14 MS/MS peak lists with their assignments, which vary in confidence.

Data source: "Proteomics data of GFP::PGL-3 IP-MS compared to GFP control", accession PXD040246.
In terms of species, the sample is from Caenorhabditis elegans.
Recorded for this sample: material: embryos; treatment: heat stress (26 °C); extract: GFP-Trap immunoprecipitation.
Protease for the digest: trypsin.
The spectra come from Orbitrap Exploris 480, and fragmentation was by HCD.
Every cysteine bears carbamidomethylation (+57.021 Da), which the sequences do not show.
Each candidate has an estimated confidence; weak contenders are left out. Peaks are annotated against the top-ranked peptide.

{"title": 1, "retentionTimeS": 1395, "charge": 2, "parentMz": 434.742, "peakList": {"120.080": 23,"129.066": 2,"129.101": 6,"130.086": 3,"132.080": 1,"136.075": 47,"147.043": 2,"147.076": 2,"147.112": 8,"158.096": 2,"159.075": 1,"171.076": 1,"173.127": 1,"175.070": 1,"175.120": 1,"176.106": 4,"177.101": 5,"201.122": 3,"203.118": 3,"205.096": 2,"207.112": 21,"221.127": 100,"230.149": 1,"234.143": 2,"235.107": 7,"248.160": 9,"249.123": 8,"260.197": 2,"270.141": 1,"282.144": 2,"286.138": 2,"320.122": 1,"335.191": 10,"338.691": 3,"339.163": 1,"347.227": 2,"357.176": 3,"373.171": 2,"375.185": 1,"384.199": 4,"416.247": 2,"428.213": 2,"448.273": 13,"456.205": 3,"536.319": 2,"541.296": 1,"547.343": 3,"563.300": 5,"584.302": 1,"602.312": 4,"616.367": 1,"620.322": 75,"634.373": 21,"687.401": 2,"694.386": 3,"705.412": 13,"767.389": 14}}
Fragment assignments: 147.112 is y1 +K, 260.197 is y2 +I, 347.227 is y3 +S, 547.343 is y5 +IS, 634.373 is y6 +S, 705.412 is y7 +A, 235.107 is b2 +YA, 129.101 is y1-H2O, 130.086 is y1-NH3, 416.247 is y4-H2O, 616.367 is y6-H2O, 687.401 is y7-H2O, 207.112 is a2, 375.185 is internal-SISS, 136.075 is imm(Y)
Best match: YASISSIK, 0.95
Modified residues: none
Chemical formula: C39H65N9O13
Organism: Caenorhabditis elegans

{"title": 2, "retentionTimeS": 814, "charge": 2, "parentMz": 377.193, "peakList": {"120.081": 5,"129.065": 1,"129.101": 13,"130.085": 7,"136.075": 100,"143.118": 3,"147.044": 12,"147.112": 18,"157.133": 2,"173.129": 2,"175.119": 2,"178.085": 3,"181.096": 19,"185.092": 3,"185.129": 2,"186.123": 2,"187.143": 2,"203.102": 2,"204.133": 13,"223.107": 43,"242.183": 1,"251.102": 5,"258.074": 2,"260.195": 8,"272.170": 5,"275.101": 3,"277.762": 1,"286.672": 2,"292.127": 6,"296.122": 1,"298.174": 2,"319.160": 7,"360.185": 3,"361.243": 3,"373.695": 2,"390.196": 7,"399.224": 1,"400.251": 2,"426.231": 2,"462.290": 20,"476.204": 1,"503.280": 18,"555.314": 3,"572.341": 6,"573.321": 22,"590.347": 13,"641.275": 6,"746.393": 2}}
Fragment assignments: 147.112 is y1 +K, 204.133 is y2 +G, 319.160 is y3 +D, 390.196 is y4 +A, 503.280 is y5 +L, 251.102 is b2 +SY, 129.101 is y1-H2O, 130.085 is y1-NH3, 186.123 is y2-H2O, 223.107 is a2, 157.133 is internal-LA-CO, 185.129 is internal-LA, 136.075 is imm(Y)
Best match: SYLADGK, 0.90
Modified residues: none
Chemical formula: C33H52N8O12
Organism: Caenorhabditis elegans

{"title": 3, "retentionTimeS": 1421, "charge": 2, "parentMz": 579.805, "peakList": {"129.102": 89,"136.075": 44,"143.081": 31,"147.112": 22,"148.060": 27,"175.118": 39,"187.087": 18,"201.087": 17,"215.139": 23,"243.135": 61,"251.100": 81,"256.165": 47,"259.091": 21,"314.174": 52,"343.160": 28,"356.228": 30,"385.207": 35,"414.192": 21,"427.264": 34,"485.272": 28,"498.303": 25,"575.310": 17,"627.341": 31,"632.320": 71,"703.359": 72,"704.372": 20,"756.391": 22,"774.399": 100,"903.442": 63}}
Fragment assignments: 175.118 is y1 +R, 774.399 is y6, 243.135 is b2 +EI, 314.174 is b3 +A, 385.207 is b4 +A, 627.341 is b6 +EI, 756.391 is b7 +E, 215.139 is a2, 256.165 is internal-IAA
Best match: EIAAEIEDLR, 0.55

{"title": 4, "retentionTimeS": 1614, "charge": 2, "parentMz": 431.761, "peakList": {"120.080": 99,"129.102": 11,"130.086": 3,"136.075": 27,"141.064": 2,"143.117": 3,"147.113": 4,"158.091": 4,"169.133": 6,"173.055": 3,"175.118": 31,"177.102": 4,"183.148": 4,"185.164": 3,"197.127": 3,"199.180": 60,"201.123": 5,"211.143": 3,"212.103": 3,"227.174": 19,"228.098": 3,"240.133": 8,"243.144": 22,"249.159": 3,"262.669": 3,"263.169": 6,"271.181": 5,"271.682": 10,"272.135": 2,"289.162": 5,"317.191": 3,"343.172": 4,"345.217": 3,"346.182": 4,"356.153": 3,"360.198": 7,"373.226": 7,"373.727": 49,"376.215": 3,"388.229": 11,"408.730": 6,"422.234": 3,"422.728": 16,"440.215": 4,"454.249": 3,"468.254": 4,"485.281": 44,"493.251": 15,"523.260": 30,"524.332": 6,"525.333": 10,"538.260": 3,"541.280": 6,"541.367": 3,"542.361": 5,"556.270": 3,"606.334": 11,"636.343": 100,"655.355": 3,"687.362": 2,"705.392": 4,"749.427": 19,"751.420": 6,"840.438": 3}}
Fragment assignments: 175.118 is y1 +R, 360.198 is y3 +NA, 523.260 is y4 +Y, 636.343 is y5 +I, 749.427 is y6 +I, 227.174 is b2 +II, 158.091 is y1-NH3, 343.172 is y3-NH3, 199.180 is a2, 136.075 is imm(Y)
Best match: IIIYNAR, 0.80

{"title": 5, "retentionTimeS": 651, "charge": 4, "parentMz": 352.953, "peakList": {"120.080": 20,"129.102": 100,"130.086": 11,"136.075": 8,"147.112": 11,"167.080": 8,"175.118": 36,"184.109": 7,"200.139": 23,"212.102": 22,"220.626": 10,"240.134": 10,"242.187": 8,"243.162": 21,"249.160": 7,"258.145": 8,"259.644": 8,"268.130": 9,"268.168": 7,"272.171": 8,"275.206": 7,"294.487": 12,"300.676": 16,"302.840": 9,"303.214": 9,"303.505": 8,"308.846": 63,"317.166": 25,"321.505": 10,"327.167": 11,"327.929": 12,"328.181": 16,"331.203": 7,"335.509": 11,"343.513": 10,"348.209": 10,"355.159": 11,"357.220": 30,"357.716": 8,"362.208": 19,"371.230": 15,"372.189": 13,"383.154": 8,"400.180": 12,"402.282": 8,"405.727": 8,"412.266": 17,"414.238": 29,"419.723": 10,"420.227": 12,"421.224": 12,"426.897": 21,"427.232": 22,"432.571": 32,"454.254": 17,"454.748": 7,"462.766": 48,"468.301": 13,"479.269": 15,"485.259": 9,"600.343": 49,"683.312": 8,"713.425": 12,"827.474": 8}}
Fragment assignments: none
Best match: no confident match

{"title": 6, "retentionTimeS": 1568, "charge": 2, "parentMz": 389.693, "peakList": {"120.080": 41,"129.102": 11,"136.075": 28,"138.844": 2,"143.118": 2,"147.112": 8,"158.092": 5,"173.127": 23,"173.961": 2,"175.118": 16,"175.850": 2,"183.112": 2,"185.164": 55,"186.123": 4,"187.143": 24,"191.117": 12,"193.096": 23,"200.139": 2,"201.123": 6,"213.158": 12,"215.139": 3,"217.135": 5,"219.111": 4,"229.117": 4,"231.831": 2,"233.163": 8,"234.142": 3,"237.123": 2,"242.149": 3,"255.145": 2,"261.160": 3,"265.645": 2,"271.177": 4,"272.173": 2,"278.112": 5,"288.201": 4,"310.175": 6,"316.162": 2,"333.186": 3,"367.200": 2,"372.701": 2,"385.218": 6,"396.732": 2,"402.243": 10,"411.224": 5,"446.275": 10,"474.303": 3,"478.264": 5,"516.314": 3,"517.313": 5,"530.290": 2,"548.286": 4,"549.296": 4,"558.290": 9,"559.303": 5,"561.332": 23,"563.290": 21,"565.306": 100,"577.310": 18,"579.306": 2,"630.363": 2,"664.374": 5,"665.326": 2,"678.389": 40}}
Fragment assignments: none
Best match: no reliable match

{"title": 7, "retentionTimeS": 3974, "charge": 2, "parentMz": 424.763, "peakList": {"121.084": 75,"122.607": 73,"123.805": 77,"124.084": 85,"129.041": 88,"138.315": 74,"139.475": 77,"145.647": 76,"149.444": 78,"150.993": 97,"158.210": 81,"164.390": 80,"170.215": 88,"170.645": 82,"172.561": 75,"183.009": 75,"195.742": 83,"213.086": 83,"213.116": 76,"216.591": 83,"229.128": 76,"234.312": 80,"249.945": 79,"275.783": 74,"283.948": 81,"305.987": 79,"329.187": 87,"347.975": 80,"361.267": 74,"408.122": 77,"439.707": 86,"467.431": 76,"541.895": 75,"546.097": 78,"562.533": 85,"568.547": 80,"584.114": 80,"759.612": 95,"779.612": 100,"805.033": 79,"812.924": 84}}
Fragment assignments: none
Best match: unassigned

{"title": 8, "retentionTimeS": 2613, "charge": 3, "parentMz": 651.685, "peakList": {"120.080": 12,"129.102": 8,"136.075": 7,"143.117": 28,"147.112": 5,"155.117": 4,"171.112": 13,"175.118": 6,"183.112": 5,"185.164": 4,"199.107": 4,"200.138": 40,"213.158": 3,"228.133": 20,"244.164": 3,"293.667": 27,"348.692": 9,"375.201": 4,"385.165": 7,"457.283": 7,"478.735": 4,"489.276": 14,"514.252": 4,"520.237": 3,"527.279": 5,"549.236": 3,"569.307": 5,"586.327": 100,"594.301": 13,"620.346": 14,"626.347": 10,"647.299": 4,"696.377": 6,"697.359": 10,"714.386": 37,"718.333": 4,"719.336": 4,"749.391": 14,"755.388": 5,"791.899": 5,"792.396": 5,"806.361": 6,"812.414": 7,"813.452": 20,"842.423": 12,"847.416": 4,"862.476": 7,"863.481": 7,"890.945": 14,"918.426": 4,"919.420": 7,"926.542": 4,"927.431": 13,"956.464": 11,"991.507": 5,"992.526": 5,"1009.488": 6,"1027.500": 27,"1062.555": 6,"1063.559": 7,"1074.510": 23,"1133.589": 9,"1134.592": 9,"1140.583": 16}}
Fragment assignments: none
Best match: unknown

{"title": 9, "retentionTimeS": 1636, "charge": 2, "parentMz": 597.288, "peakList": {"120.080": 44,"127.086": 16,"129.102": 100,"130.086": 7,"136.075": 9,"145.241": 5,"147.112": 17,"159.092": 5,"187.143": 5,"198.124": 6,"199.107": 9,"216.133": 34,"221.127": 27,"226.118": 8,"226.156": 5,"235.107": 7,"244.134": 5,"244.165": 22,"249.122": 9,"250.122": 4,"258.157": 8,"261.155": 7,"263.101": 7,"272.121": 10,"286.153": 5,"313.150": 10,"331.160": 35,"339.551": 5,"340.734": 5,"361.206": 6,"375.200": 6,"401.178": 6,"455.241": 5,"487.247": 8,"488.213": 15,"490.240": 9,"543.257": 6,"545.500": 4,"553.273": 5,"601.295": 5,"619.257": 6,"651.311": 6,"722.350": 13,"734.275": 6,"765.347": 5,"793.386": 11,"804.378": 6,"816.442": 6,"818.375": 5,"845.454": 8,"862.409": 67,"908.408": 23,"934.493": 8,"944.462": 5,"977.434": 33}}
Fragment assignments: 147.112 is y1 +K, 244.165 is y2 +P, 375.200 is y3 +M, 490.240 is y4 +D, 765.347 is y6 +FQ, 862.409 is y7 +P, 977.434 is y8 +D, 553.273 is y9^2+ +K, 216.133 is b2 +SK, 331.160 is b3 +D, 818.375 is b7, 129.102 is y1-H2O, 130.086 is y1-NH3, 226.156 is y2-H2O, 198.124 is b2-H2O, 199.107 is b2-NH3, 313.150 is b3-H2O, 401.178 is b7-NH3^2+, 488.213 is internal-DPFQ, 619.257 is internal-PFQDM, 120.080 is imm(F)
Best match: SKDPFQDMPK as its M+1 isotope, 0.90
Modified residues: none
Chemical formula: C52H81N13O17S

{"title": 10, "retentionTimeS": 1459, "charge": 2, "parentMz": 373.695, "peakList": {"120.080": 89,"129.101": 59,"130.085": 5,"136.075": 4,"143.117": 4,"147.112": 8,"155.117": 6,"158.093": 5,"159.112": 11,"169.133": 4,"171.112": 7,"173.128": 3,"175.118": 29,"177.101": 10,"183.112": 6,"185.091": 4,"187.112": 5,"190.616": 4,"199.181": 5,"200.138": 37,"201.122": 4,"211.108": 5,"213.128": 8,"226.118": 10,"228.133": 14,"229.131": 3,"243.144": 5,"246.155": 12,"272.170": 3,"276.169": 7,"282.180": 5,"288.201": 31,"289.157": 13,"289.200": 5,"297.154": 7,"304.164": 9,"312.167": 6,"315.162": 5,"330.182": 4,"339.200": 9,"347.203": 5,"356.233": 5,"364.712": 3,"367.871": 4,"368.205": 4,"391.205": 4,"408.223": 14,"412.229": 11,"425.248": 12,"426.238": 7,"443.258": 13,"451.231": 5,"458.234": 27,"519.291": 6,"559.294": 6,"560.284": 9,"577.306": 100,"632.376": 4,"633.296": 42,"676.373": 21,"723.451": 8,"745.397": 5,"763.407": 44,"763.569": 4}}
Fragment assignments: none
Best match: unknown

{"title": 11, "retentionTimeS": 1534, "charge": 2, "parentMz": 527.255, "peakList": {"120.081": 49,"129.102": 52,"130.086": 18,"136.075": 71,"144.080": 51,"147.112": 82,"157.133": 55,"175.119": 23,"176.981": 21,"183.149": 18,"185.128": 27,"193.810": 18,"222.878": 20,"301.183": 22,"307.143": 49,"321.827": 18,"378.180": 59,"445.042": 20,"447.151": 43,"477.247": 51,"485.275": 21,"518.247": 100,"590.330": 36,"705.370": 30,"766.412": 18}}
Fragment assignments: 147.112 is y1 +K, 307.143 is y2 +C, 378.180 is y3 +A, 477.247 is y4 +V, 590.330 is y5 +L, 129.102 is y1-H2O, 130.086 is y1-NH3, 447.151 is b4-NH3, 518.247 is precursor-H2O^2+, 136.075 is imm(Y)
Best match: QGYDLVACK, 0.99
Modified residues: only the fixed ones
Chemical formula: C45H72N12O15S
Organism: Caenorhabditis elegans

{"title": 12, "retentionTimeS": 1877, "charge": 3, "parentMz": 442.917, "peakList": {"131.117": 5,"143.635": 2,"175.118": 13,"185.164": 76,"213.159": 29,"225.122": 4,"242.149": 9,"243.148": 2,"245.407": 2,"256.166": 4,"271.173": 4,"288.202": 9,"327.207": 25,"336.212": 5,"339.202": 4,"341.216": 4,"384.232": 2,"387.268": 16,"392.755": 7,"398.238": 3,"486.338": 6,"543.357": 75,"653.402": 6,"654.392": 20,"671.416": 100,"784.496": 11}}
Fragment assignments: none
Best match: unidentified

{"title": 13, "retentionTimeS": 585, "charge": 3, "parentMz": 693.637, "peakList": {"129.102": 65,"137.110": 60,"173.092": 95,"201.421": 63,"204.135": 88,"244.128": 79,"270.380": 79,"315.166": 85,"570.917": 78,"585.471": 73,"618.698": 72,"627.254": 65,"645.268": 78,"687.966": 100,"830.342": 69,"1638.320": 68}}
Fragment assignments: 204.135 is y2 +GK, 173.092 is b2 +TA, 244.128 is b3 +A, 315.166 is b4 +A, 129.102 is y1-H2O, 645.268 is y14-H2O^2+, 687.966 is precursor-NH3^3+
Best match: TAAAAPSDSNSGSNSNSGNGQGK, 0.60

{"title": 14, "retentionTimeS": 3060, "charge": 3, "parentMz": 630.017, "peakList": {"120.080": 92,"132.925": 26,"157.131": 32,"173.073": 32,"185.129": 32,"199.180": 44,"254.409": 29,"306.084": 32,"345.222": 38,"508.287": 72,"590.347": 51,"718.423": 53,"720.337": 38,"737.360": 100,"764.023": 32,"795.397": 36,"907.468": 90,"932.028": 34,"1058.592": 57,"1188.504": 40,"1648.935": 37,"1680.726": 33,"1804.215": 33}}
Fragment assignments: 345.222 is y3 +GIR, 508.287 is y4 +Y, 737.360 is y6 +ND, 907.468 is y8 +GI, 185.129 is b2 +AL, 720.337 is y6-NH3, 157.131 is a2
Best match: ALTQVLQVQGINDYGIR, 0.90
Modified residues: none
Chemical formula: C83H138N24O26
Organism: Caenorhabditis elegans